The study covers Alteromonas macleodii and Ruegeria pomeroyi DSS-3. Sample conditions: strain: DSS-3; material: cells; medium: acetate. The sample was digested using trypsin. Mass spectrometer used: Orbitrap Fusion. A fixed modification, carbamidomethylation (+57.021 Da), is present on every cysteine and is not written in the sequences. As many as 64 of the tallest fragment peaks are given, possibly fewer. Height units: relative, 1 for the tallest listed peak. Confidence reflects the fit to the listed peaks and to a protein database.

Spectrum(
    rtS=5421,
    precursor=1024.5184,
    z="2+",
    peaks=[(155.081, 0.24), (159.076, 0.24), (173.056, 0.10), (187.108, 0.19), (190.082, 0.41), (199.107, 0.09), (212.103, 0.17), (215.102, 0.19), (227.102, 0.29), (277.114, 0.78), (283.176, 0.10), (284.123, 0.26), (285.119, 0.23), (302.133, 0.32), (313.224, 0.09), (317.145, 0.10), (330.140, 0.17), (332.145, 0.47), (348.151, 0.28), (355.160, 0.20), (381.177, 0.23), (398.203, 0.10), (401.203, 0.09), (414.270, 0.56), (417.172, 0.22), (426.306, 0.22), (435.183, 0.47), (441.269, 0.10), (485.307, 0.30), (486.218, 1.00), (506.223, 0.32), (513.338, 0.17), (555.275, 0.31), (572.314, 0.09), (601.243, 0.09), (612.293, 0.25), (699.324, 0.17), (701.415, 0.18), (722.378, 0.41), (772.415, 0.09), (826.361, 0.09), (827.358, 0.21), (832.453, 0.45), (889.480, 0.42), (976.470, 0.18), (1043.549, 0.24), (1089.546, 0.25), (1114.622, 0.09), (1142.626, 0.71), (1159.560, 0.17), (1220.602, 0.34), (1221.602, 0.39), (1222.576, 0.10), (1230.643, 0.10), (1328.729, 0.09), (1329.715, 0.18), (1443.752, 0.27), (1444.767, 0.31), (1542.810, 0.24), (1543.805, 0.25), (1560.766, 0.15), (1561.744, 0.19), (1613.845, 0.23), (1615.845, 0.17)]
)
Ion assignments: y2 +GN (190.08), y3 +S (277.11), y4 +A (348.15), y5 +S (435.18), y6 +A (506.22), y13 (1159.56), b3 +KIA (313.22), b4 +L (426.31), b5 +S (513.34), b7 +ST (701.42), b8 +M (832.45), b9 +G (889.48), b11 +PG (1043.55), b12 +V (1142.63), b14 +SV (1328.73), b15 +D (1443.75), b15^2+ (722.38), b16 +V (1542.81), b17 +A (1613.85), y2-NH3 (173.06), y4-H2O (330.14), y5-H2O (417.17), a12 (1114.62), GP internal (155.08), AS internal (159.08), VS internal (187.11), GPG internal (212.10), VD internal (215.10), SVD-H2O internal (284.12), SVD internal (302.13), ASAS internal (317.15), VSVD internal (401.20), PGVSVD internal (555.28), b15 13C (1444.77), b16 13C (1543.81)
Top candidate: KIALSSTMGPGVSVDVASASGN - 0.50 / KIAISSTMGPGVSVDVASASGN - 0.50
These differ only by I and L, which have the same mass.
Observed mass: 2047.022 Da
Likely interfering peptide: LYAQGTGHFLMPQDPGPES, charge 2, m/z 1022.97; its peaks: y3 (332.15), y5 (486.22), y6 (601.24), y8 (826.36)